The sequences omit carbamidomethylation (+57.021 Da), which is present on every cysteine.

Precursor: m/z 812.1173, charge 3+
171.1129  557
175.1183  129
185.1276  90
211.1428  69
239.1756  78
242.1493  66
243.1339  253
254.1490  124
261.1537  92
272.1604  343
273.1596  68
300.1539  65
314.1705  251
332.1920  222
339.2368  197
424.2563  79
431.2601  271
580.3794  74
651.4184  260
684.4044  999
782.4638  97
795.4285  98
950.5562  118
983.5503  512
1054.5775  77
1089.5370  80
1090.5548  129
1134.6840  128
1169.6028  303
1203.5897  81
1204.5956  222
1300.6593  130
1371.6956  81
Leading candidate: VAIEAPLKQIAMN(+0.98)AGLEPGVVANK
Reliability: 0.90
Modifications: deamidation on N13 | Formula: C108H184N28O33S | Mass error: -0.0 ppm | Bonds covered: 11 of 23 | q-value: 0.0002 | Measured neutral mass: 2433.330 Da | Order not fixed by the main ion series: V1-A2, I3-Q9, G15-E17, P18-V20, N23-K24
Fragment ions: y2 (261.1537), y3 (332.1920), y4 (431.2601), y7 (684.4044), y10 (983.5503), y11 (1054.5775), y12 (1169.6028), y13 (1300.6593), y14 (1371.6956), b2 (171.1129), b9 (950.5562), b11 (1134.6840), y8-H2O (795.4285), int. AI (185.1276), int. PL (211.1428), int. QI (242.1493), int. IE (243.1339), int. PGV (254.1490), int. GLE (300.1539), int. AIE (314.1705), int. PLK (339.2368), int. PGVVA (424.2563), int. PLKQI (580.3794), int. PLKQIA (651.4184)

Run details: The sample analysed here came from Microbacterium sp. Sample details: strain: HG3. The proteins were cleaved with trypsin. The peptides were measured on Q Exactive HF.